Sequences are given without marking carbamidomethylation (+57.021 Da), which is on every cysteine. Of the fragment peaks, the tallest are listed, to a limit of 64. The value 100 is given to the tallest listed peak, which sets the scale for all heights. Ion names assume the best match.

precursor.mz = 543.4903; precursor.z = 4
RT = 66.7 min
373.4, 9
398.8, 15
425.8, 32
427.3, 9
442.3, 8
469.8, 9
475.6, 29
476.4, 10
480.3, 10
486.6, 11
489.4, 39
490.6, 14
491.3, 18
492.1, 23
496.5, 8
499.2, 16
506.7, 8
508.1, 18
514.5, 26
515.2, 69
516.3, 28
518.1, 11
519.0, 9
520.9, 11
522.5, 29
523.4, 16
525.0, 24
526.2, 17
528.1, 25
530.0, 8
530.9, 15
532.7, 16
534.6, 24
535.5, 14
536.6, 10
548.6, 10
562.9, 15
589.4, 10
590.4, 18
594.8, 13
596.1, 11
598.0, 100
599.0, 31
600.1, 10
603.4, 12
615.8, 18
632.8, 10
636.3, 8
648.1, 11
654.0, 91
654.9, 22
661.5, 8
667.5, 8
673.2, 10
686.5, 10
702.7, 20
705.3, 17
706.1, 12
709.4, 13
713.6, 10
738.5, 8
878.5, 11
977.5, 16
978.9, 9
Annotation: 425.8 = y6^2; 427.3 = y3; 489.4 = b8^2; 530.0 = b9-18^2; 548.6 = y8^2; 590.4 = y4; 596.1 = b10^2; 598.0 = y9^2; 654.0 = y15^3; 661.5 = b11^2; 977.5 = b8
Putative IDs: {"DPDCFKDVVNMLM[+15.9949]YHDR": 0.90, "DPDCFKDVVNM[+15.9949]LMYHDR": 0.10}
Modifications: oxidation on M13; Elemental formula: C92H139N25O30S3; Monoisotopic mass: 2169.9282 Da; Intensity explained: 29%; From protein: Glycogen phosphorylase, brain form (Pygb, Q8CI94); Species: Mus musculus; Measured neutral mass: 2169.932 Da

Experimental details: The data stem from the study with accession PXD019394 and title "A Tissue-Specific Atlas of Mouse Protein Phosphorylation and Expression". The sample was obtained from Mus musculus. Sample conditions: run type: fraction series; material: brain; extract: whole proteome, in-gel tryptic digest; fraction: 5. The enzyme used for digestion was trypsin. The fragmentation method was CID, and the measurements were made on LTQ Orbitrap. The fragment scans are low resolution (about ±0.5 m/z).